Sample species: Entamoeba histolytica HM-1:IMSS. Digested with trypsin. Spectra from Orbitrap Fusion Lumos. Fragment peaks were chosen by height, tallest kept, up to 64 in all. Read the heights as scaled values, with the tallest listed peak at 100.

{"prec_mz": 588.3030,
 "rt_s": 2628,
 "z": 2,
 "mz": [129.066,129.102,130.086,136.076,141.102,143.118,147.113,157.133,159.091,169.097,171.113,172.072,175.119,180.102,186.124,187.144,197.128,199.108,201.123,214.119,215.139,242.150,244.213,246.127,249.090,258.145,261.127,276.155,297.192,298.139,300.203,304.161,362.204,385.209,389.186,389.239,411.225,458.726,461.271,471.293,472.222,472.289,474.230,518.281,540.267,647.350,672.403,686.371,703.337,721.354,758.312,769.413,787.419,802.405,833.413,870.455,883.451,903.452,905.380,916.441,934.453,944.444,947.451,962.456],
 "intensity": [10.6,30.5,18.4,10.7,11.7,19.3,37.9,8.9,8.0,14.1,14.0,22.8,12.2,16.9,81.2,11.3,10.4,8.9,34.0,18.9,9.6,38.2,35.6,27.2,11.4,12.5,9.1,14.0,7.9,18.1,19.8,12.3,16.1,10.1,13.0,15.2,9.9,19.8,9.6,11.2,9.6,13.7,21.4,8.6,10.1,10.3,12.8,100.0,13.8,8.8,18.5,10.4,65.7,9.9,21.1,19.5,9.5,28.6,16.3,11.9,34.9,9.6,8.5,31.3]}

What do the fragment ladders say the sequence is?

The precursor ion (m/z 588.3030, charge 2+) has a neutral mass of 1174.591 Da.

The y ladder begins at 19.018 (water plus a proton) and is read from the C-terminus:
y1 147.113: +128.095 = K
y2 276.155: +129.042 = E
y3 389.239: +113.084 = L/I
y4 518.281: +129.042 = E
y6 686.371: +168.090 = a gap that may be A + P (this step gives no order)
y7 787.419: +101.048 = T
y8 934.453: +147.034 = M(+15.99)
What is left from the last y ion to MH+: 241.15 = a gap that may be L/I + Q (this step gives no order)

b series, read from the N-terminus, starting from a proton (1.007):
b(n) 129.066: +128.059 = a gap that may be Q, or A + G (this step gives no order)
b(n) 242.150: +113.084 = L/I
b(n) 389.186: +147.036 = M(+15.99)

Reading, N- to C-terminus: [gap 128.059]LM(ox)T[gap 168.090]ELEK (unresolved stretches are given as masses). Mass does not tell L from I, so L stands for either.

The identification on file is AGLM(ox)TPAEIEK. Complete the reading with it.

128.059: AG, 128.059 by calculation
168.090: PA, 168.090 by calculation
Its calculated mass is 1174.590 Da, and the precursor gives 1174.591.

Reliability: 0.99
Peaks accounted for:
- b2, 129.066
- y1-H2O, 129.102
- y1-NH3, 130.086
- y1, 147.113
- b3, 242.150
- y2-H2O, 258.145
- y2, 276.155
- int(PAE), 298.139
- y7-H2O++, 385.209
- b4, 389.186
- y3, 389.239
- int(PAEI), 411.225
- y8-H2O++, 458.726
- b5-H2O, 472.222
- y4, 518.281
- int(PAEIE), 540.267
- y6, 686.371
- y7-H2O, 769.413
- y7, 787.419
- y8-CH4SO, 870.455
- y8-H2O, 916.441
- y8, 934.453
Apparently also in the isolation window: NVEGEWVNTK (2+, m/z 588.29): b2 214.119, y3 362.204, y4 461.271, y5 647.350, y7 833.413, y8 962.456